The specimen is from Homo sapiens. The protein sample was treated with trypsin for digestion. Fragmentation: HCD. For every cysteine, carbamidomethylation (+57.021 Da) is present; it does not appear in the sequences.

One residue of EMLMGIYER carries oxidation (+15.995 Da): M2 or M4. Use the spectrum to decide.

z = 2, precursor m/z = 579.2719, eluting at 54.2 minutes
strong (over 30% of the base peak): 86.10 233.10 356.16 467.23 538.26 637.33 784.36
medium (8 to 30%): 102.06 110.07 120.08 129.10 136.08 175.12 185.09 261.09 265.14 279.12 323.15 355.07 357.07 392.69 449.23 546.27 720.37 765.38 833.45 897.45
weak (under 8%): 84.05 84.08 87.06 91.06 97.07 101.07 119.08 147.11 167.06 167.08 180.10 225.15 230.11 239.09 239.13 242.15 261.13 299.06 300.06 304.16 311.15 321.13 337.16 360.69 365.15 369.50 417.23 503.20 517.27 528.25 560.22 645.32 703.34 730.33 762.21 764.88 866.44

The residue carrying it is M4: EMLM(ox)GIYER. Evidence: b2 at 261.09, y6 at 784.36 and y7 at 897.45. Fits M4. Does not fit M2.

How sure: very strong
Assignments: 175.12 is y1; 304.16 is y2; 467.23 is y3; 637.33 is y5; 784.36 is y6; 392.69 is y6++; 897.45 is y7; 449.23 is y7++; 261.09 is b2; 720.37 is y6-CH4SO; 360.69 is y6-CH4SO++; 833.45 is y7-CH4SO; 417.23 is y7-CH4SO++; 356.16 is b3-H2O; 503.20 is b4-H2O; 560.22 is b5-H2O; 102.06 is a1; 233.10 is a2; 261.13 is internal LM(ox); 84.05 is Imm-E-H2O; 86.10 is Imm-L/I; 136.08 is Imm-Y